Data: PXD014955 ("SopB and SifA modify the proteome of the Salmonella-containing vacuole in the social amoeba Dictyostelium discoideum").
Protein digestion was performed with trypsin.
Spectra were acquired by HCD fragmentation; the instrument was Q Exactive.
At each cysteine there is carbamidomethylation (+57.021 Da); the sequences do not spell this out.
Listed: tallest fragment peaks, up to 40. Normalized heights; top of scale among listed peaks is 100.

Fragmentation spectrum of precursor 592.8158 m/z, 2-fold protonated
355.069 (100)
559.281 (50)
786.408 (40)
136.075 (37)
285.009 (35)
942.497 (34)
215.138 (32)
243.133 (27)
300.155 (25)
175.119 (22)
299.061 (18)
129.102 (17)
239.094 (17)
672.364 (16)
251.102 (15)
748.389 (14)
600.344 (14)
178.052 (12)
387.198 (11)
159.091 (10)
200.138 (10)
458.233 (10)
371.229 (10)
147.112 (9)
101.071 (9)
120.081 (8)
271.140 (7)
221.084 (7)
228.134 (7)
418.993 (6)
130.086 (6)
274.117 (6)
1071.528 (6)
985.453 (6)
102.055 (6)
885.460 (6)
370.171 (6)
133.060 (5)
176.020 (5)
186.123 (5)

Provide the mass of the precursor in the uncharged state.
1183.617 Da, from (m/z − 1.00728) × 2.

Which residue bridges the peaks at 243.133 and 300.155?
The match is glycine (G): gap 57.022, residue mass 57.021.

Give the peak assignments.
y1 (175.119); y3 (387.198); y4 (458.233); y5 (559.281); y6 (672.364); y7 (786.408); y9 (942.497); b2 (243.133); b3 (300.155); y3-NH3 (370.171); y5-H2O++ (271.140); a2 (215.138); NI-CO internal (200.138); NI internal (228.134); imm. E (102.055)

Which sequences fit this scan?
* LEGVNITAPDR	99%

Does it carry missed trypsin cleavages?
No missed cleavages.

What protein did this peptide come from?
NADH-ubiquinone oxidoreductase 49 kDa subunit (nad7, Q23883, Dictyostelium discoideum), residues 301 to 311.

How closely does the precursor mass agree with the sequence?
Theoretical m/z = 592.8171, thus error = -2.2 ppm.